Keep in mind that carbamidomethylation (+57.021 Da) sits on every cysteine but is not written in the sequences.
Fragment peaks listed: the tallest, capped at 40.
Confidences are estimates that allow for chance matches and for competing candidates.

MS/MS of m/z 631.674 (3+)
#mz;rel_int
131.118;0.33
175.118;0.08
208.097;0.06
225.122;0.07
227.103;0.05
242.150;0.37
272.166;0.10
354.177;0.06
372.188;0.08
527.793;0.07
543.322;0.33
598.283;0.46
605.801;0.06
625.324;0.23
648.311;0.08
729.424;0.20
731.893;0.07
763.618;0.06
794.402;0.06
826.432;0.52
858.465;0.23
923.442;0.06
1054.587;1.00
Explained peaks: 175.118 (y1), 543.322 (y5), 272.166 (y5 2+), 729.424 (y7), 858.465 (y8), 1054.587 (y10), 527.793 (y10 2+), 826.432 (y14 2+), 242.150 (b2), 225.122 (b2-NH3), 227.103 (int. PE), 354.177 (int. EK[GG]-H2O), 372.188 (int. EK[GG]), 598.283 (int. PEEK[GG]), 794.402 (int. PEEK[GG]PV)
Best hit: IQPEEK[GG]PVEVSPAVTR (90%)
PTMs: a diglycine remnant of ubiquitin on K6; Molecular formula: C82H137N23O28; Cleavages seen: 6 of 15; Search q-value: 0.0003; Taxon: Mus musculus; Stretches of unproven order: I1-Q2, P3-K6, P7-V8, V10-S11, P12-T15

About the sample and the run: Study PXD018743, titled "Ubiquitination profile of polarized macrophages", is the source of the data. Material from Mus musculus was analysed. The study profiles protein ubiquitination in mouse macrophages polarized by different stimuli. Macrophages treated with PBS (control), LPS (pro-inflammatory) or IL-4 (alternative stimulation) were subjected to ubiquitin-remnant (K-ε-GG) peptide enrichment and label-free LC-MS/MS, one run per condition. Sample conditions: material: macrophages; treatment: vehicle (PBS); extract: K-ε-GG ubiquitin remnant peptide enrichment. Enzyme: trypsin. MS/MS on Q Exactive, fragmentation by HCD.